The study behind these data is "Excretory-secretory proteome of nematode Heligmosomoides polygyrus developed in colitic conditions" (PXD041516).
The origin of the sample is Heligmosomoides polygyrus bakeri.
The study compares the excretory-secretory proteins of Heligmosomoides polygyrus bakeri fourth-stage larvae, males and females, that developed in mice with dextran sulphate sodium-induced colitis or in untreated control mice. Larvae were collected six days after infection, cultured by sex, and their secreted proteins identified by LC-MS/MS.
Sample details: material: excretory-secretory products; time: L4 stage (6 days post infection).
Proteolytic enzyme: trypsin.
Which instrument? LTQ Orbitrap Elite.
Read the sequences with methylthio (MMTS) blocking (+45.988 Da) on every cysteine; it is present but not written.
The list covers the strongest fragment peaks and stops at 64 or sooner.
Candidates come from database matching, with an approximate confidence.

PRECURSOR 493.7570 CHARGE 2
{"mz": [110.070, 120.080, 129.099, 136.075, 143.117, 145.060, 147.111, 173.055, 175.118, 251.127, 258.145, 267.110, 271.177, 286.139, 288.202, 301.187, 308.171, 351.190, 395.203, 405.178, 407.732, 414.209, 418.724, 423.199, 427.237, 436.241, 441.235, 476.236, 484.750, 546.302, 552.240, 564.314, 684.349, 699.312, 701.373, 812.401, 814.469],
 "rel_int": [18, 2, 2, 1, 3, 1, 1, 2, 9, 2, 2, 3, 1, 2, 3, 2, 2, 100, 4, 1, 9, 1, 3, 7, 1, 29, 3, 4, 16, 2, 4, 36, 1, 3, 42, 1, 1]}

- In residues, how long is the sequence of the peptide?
  Residue count: 8.

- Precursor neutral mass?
  Neutral mass: 985.499 Da; formula: (m/z − 1.00728) × 2.

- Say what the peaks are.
  175.118	y1
288.202	y2
564.314	y4
701.373	y5
351.190	y5++
407.732	y6++
436.241	y7++
173.055	b2
286.139	b3
423.199	b4
552.240	b5
699.312	b6
271.177	y2-NH3
546.302	y4-H2O
684.349	y5-NH3
427.237	y7-H2O++
145.060	a2
258.145	a3
395.203	a4
484.750	precursor-H2O++
267.110	int HE
308.171	int GIH
110.070	imm. H
120.080	imm. F

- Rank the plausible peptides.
  DGIHEFLR (confidence 0.99)

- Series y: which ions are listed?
  y1, y2, y4, y5, y6 and y7.

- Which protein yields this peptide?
  Protein disulfide-isomerase A6 homolog (HPBE_LOCUS20511, A0A183GE00), residues 408 to 415.